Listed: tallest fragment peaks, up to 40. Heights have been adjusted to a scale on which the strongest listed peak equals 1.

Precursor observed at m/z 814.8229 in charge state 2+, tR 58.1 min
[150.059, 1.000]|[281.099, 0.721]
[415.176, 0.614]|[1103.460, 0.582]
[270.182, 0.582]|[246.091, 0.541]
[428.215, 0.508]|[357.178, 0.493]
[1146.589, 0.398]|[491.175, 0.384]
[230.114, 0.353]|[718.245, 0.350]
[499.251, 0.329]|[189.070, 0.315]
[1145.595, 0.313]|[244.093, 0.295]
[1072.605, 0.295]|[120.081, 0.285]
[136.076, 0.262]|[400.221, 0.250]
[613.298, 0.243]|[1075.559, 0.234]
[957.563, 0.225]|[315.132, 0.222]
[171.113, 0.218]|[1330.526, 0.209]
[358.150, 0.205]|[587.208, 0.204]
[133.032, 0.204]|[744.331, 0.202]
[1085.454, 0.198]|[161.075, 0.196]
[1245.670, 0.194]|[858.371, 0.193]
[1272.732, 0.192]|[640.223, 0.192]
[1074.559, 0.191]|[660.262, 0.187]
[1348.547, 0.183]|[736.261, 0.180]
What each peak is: {"y1": 150.059, "y2": 281.099, "y7": 640.223, "b4": 357.178, "b5": 428.215, "b6": 499.251, "b8": 613.298, "b9": 744.331, "b11": 858.371, "b14": 1103.460, "b17": 1348.547, "b14-H2O": 1085.454, "b17-H2O": 1330.526, "a5": 400.221, "internal GGM": 246.091}
Plausible peptides:
- ADLGAAGGMGGMGGMGGMM (99%)
Elemental formula: C62H105N19O22S5 | Source protein: Chaperonin GroEL (groEL, Q7MAZ7) | Protein's organism: Photorhabdus laumondii | Neutral mass: 1627.631 Da | Order not shown by the fragments: A1-G4, M15-G17

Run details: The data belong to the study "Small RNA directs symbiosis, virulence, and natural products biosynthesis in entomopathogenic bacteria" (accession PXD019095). Species: Photorhabdus laumondii. Proteolysis: trypsin. Acquisition instrument: Q Exactive.